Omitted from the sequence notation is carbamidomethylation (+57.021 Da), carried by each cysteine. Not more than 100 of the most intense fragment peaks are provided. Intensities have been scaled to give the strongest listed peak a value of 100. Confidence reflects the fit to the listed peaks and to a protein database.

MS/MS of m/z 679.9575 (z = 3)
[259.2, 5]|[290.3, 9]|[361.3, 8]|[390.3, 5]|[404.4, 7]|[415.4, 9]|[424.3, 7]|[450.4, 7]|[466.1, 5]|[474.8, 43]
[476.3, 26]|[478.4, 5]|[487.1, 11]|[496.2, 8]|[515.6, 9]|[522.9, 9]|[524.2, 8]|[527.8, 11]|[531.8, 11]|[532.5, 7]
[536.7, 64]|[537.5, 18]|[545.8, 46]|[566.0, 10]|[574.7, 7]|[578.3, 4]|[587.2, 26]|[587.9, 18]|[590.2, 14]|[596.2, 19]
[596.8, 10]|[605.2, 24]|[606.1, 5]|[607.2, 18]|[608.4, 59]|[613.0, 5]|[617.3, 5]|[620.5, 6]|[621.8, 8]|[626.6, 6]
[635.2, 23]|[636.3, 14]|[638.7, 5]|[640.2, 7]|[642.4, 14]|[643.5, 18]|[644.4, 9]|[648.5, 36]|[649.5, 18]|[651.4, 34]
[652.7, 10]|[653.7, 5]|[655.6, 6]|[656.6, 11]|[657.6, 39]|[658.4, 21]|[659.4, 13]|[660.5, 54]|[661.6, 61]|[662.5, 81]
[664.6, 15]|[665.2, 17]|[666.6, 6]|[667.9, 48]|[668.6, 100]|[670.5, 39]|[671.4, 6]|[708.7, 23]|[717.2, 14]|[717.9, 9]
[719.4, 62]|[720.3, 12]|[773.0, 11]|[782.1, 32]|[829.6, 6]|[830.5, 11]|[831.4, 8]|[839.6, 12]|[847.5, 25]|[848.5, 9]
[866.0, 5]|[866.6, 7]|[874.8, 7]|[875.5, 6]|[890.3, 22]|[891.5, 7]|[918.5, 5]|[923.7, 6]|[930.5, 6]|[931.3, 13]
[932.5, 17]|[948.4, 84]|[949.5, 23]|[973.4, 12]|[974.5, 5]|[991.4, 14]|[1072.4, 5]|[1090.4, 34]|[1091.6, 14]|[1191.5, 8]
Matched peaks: 290.3 is y2, 361.3 is y3, 424.3 is y7++, 474.8 is y8++, 476.3 is y4, 496.2 is b9++, 524.2 is y9++, 536.7 is b10-H2O++, 545.8 is b10++, 574.7 is y10++, 587.2 is y5-H2O or b11-H2O++, 596.2 is b11++, 605.2 is y5, 606.1 is y5 isotope, 651.4 is b12-H2O++ or y17+++, 660.5 is b12++, 717.2 is b13++, 719.4 is y6, 720.3 is y6 isotope, 773.0 is b14-H2O++, 782.1 is b14++, 839.6 is b15++, 847.5 is y7, 848.5 is y7 isotope, 874.8 is b16++, 890.3 is b8, 891.5 is b8 isotope, 918.5 is y16++, 930.5 is y8-H2O, 931.3 is y8-NH3, 932.5 is b17++, 948.4 is y8, 949.5 is y8 isotope, 973.4 is b9-H2O, 974.5 is b9-H2O isotope, 991.4 is b9, 1090.4 is b10, 1091.6 is b10 isotope, 1191.5 is b11
Assignment: SDTDRDAETVTQNEDADR - 99%
Calculated mass: 2036.8519 Da; Intensity explained: 46%; Bonds covered: 11 of 17; Protein: Guanine nucleotide-binding protein alpha-1 subunit (GPA1, P08539); Measured neutral mass: 2036.851 Da

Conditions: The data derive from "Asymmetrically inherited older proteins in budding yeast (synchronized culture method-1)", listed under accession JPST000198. Species of origin: Saccharomyces cerevisiae. The peptides result from digestion with trypsin. Instrument for these spectra: LTQ Orbitrap. Low-resolution MS/MS; allow 0.5 m/z on fragment masses.